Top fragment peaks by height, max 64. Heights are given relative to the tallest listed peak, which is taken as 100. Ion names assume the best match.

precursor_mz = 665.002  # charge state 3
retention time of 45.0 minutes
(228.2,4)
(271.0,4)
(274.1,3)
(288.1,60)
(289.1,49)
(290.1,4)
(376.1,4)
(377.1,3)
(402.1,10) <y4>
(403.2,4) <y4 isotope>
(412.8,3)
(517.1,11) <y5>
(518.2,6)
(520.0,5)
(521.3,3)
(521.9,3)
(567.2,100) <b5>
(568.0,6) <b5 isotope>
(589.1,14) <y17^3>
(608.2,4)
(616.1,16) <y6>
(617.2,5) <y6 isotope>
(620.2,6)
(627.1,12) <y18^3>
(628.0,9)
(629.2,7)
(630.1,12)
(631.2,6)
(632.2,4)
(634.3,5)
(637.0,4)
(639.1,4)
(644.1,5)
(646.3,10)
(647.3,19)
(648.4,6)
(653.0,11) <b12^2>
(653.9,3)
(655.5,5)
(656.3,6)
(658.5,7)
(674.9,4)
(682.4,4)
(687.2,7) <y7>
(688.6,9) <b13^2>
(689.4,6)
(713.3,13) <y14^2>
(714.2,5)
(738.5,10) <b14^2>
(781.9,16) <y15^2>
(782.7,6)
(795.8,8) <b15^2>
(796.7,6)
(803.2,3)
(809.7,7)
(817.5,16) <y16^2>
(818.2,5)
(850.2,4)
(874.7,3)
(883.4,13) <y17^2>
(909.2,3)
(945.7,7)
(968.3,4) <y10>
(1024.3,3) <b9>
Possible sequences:
  INMAHLC[Carbamidomethyl]IAGSHAVN[Deamidated]GVAR isolated at M+1, probability 90%
Formula: C83H138N28O25S2
Theoretical neutral mass: 1990.9829 Da
Backbone bonds with an ion: 10 of 18

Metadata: Proteins were proteolysed with trypsin. Method used for fragmentation: CID. Expect fragment mass errors of up to 0.5 m/z.